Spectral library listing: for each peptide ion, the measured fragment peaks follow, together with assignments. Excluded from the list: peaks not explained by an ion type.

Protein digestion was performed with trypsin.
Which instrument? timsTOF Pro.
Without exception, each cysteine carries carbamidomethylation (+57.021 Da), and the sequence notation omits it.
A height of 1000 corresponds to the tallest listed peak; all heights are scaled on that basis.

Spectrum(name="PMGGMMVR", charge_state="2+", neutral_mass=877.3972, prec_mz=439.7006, productMz=np.array([781.345, 650.305, 405.228, 593.280, 377.129, 764.320]), intensity=np.array([1000, 951, 178, 168, 102, 78]), assignment=["y7", "y6", "y3", "y5", "int MGGM", "y7-NH3"])
Est. probability: 98%

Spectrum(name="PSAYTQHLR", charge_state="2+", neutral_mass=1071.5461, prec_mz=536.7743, productMz=np.array([976.489, 975.488, 888.457, 654.361, 817.434, 367.170, 958.473, 553.315, 408.238, 520.240, 425.259, 256.127, 322.136]), intensity=np.array([1000, 982, 971, 929, 647, 364, 248, 215, 194, 159, 157, 149, 141]), assignment=["y8 isotope", "y8", "y7", "y5", "y6", "int TQH", "y8-NH3", "y4", "y3-NH3", "b5", "y3", "b3", "int SAY"])
Est. probability: 99%